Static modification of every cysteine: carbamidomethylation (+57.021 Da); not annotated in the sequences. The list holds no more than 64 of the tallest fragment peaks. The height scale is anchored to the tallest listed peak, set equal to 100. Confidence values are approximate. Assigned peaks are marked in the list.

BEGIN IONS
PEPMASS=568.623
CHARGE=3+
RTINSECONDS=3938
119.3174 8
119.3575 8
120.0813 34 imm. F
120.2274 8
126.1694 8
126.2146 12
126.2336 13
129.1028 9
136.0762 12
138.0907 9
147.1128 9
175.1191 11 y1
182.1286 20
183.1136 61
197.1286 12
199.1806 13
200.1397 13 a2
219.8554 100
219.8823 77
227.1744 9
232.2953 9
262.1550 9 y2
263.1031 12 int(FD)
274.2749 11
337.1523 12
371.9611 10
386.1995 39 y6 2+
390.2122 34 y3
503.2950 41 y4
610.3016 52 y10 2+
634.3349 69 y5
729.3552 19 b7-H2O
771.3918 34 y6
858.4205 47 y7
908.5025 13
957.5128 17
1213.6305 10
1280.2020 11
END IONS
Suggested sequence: QVGSIFDVSHMLQSR
Confidence: secure, 99%
Modifications: none | Theoretical neutral mass: 1702.8461 Da | Share of listed intensity explained: 46% | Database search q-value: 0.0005 | Protein's organism: Drosophila melanogaster

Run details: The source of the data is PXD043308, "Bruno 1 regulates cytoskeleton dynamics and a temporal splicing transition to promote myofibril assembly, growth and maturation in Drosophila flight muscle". Taxonomy: Drosophila melanogaster. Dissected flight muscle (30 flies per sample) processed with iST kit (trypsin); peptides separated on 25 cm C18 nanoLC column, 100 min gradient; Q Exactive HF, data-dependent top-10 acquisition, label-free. Recorded for this sample: material: flight muscle. Digestion was done with trypsin. MS/MS on Q Exactive HF, fragmentation by HCD.